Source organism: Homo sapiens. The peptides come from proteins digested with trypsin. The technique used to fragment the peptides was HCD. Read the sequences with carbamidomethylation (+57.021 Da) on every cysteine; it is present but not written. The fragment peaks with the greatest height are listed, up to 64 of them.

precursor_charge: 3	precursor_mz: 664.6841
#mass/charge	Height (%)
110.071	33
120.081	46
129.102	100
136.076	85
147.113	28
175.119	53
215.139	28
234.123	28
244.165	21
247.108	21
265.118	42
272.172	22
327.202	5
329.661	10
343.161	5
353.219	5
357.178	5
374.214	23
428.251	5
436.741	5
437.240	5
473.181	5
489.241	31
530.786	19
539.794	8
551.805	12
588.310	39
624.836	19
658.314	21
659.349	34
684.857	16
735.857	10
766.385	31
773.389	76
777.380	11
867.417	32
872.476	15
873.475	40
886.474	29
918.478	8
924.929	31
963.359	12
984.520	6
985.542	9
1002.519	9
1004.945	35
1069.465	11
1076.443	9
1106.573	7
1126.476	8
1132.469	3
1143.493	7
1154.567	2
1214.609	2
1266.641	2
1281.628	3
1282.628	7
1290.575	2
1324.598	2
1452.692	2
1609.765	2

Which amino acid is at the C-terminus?
R, arginine.

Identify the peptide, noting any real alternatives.
ELKEKEYSVLNAVDQAR (99%)

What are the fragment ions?
175.119 is y1 | 374.214 is y3 | 489.241 is y4 | 588.310 is y5 | 659.349 is y6 | 773.389 is y7 | 886.474 is y8 | 985.542 is y9 | 1106.573 is b9 | 353.219 is b3-18 | 215.139 is a2 | 327.202 is int. VLN | 343.161 is int. VDQ | 136.076 is imm. Y

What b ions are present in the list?
b9.

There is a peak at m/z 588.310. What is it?
m/z 588.310 corresponds to y5, i.e. the last 5 residues (VDQAR), charge 1+.

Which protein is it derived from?
Utrophin (UTRN, P46939), residues 2608 to 2624.

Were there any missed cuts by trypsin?
The missed-cleavage count is 2, with no cut after K3 and K5.